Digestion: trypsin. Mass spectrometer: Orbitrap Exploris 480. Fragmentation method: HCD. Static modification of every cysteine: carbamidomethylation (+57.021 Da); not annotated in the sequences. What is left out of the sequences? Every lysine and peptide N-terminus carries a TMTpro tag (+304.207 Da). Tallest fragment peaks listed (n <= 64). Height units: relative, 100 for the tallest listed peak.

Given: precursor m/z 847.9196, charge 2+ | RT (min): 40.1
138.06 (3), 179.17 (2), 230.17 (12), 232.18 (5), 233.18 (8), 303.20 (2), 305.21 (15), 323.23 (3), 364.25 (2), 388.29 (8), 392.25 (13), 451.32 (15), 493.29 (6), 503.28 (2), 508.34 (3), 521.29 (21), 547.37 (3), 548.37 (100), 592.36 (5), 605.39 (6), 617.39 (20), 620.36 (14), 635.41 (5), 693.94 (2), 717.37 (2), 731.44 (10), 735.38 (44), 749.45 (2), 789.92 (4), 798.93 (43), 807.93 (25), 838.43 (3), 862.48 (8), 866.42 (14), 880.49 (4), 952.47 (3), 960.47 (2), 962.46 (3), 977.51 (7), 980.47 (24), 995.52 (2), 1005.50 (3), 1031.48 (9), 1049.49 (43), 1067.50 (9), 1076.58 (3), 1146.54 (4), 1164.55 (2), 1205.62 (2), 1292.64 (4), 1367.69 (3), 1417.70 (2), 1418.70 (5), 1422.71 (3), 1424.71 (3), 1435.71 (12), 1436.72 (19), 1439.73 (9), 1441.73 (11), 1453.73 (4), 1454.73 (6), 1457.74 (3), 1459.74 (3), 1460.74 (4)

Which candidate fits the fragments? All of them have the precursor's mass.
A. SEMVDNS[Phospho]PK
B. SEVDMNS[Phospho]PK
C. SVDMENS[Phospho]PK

Pick B, SEVDMNS[Phospho]PK.

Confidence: 99%
Marked peaks: y1 451.32, y2 548.37, b1 392.25, b2 521.29, b3 620.36, b4 735.38, b5 866.42, b6 980.47, y3-98 617.39, y4-98 731.44, y5-98 862.48, y6-98 977.51, y7-98 1076.58, y8-98 1205.62, b2-18 503.28, b4-18 717.37, b6-18 962.46, b7-98 1049.49, b8-98 1146.54, a1 364.25, a2 493.29, a3 592.36, a5 838.43, a6 952.47, precursor-98^2 798.93, whole tag 305.21